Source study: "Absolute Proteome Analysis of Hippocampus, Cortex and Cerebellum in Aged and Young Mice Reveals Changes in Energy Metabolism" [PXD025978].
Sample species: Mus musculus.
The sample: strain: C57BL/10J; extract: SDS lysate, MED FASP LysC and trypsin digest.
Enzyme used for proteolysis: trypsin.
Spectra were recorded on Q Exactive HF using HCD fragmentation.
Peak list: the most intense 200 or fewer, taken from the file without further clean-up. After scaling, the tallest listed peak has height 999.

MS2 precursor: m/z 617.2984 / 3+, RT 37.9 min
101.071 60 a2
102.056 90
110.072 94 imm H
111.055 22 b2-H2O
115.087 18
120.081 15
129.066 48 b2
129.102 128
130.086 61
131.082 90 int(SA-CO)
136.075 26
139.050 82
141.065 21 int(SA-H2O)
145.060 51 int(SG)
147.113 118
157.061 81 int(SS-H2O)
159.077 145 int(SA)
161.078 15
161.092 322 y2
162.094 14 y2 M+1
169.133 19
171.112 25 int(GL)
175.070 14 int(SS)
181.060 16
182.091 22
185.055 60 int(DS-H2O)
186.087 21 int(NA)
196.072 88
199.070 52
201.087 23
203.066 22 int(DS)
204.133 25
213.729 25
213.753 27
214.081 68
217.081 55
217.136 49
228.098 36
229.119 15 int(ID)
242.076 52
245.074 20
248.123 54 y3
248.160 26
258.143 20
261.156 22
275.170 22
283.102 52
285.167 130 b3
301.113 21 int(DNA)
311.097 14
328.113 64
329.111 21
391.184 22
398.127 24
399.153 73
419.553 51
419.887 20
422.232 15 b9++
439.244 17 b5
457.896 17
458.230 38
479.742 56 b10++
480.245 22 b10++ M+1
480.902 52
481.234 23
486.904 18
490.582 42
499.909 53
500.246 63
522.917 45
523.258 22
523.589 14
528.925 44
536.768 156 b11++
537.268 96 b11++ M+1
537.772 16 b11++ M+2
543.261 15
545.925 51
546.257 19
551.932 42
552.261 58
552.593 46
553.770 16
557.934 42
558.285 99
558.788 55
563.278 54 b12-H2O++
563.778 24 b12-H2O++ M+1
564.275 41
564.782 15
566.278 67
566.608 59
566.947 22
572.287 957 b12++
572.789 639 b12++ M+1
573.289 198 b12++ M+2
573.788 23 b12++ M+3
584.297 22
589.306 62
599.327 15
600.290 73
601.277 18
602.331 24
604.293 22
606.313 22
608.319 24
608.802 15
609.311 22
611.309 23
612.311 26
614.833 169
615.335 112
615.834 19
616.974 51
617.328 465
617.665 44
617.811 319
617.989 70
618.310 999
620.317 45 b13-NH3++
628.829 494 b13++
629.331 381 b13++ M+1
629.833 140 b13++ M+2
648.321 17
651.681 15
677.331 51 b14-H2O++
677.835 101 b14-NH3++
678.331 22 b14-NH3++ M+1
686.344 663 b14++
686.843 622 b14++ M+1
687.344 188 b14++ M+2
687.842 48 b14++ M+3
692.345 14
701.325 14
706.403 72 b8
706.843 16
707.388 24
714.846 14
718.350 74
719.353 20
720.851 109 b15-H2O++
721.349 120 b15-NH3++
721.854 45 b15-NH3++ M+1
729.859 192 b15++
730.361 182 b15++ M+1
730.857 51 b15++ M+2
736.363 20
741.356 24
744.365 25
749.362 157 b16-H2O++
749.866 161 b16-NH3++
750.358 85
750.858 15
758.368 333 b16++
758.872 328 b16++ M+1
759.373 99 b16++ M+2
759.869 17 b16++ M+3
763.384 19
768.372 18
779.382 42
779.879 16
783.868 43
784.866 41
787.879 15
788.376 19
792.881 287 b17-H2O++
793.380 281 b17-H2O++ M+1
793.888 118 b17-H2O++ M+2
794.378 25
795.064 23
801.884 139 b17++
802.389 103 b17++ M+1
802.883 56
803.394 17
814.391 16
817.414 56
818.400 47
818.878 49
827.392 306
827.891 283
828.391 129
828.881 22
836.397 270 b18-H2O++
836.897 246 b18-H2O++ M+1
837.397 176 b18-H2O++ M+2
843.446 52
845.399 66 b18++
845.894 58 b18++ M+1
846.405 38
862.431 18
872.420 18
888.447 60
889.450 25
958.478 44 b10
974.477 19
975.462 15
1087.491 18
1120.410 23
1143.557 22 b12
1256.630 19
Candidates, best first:
  GARPGPGLHDNAIDSGSSAA 99%
Precursor mass error: +1.0 ppm | Intensity explained: 58% | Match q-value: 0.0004 | Measured neutral mass: 1848.873 Da